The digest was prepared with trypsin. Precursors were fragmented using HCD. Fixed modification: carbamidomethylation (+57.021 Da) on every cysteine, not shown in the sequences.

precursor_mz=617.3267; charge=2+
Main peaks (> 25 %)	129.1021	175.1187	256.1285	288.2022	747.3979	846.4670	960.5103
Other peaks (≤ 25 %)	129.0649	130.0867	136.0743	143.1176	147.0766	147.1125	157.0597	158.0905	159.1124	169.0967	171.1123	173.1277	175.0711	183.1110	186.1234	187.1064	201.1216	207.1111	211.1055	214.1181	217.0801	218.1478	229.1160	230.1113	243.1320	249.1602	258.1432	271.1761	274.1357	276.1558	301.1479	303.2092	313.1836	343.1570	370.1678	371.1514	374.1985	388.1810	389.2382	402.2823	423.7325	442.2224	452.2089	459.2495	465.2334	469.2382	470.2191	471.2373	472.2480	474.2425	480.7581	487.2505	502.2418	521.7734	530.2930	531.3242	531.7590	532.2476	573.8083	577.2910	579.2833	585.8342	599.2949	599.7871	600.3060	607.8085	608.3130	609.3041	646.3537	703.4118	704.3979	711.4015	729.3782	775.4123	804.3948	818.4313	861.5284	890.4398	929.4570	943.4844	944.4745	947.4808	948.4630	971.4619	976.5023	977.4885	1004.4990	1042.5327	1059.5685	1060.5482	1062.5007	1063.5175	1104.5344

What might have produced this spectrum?
SSVNVTDEVKR (99%)

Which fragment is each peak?
a2	147.0766
b2-H2O	157.0597
y1-NH3	158.0905
internal SV-CO	159.1124
internal SV-H2O	169.0967
internal VT-CO	173.1277
b2	175.0711
y1	175.1187
internal VT-H2O	183.1110
internal VN-CO	186.1234
internal SV	187.1064
internal VT	201.1216
internal EV-H2O	211.1055
internal VN	214.1181
internal TD	217.0801
internal EV	229.1160
b3-H2O	256.1285
b3	274.1357
internal SVN	301.1479
b4-H2O	370.1678
b4-NH3	371.1514
y6++	374.1985
b4	388.1810
y3	402.2823
y7++	423.7325
b5-H2O	469.2382
b5-NH3	470.2191
y8-NH3++	472.2480
y8++	480.7581
b5	487.2505
y9++	530.2930
y4	531.3242
y10++	573.8083
parent-H2O++	608.3130
y5	646.3537
y6	747.3979
y7	846.4670
y8-NH3	943.4844
y8	960.5103
y9	1059.5685

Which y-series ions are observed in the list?
y1, y3, y4, y5, y6, y7, y8, y9 and y10.

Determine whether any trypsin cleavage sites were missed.
Missed cleavages: 1; C-terminal to K10.

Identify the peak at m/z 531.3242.
At m/z 531.3242 the ion is y4, which denotes the last 4 residues (EVKR), charge 1+.